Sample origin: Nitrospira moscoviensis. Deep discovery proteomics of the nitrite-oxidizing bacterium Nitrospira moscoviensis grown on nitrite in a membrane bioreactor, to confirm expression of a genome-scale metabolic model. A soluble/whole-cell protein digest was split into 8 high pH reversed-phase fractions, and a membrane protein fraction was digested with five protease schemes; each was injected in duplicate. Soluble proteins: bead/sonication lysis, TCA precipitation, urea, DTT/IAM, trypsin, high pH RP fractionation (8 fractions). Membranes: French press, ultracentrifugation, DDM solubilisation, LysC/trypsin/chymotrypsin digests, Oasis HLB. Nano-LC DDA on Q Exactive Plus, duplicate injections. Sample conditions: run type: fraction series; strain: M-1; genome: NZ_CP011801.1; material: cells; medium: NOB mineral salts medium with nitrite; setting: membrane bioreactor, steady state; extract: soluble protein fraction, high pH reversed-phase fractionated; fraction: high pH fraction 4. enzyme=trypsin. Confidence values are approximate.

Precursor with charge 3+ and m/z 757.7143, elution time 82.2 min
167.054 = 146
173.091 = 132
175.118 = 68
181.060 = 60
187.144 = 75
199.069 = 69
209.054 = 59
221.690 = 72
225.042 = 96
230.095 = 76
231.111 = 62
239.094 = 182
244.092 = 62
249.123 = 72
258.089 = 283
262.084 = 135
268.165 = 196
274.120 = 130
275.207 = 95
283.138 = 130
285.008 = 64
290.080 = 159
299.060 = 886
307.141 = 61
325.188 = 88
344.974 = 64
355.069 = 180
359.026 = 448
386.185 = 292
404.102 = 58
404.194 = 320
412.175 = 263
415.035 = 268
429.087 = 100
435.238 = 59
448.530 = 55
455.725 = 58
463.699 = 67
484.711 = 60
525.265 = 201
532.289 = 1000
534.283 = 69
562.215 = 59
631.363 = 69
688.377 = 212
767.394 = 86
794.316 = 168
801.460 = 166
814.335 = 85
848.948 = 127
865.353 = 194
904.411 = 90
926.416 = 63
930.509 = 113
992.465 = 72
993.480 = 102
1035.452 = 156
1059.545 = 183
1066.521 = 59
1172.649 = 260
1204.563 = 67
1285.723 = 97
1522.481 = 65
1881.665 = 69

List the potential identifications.
ATIC[Carbamidomethyl]EPANEILEEIGVPC[Carbamidomethyl]KK, very strong, 99%

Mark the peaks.
b2 173.091
b3-H2O 268.165
y2 275.207
PAN internal 283.138
PC[Carbamidomethyl]K internal 386.185
y3 435.238
PANEI internal 525.265
y4 532.289
y5 631.363
y6 688.377
y7 801.460
y15 2+ 848.948
y8 930.509
y17 2+ 993.480
y9 1059.545
y11 1285.723

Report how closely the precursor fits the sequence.
-3.3 ppm, based on a calculated m/z of 757.7168.

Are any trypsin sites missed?
The count is 1, after K19.

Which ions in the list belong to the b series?
b2.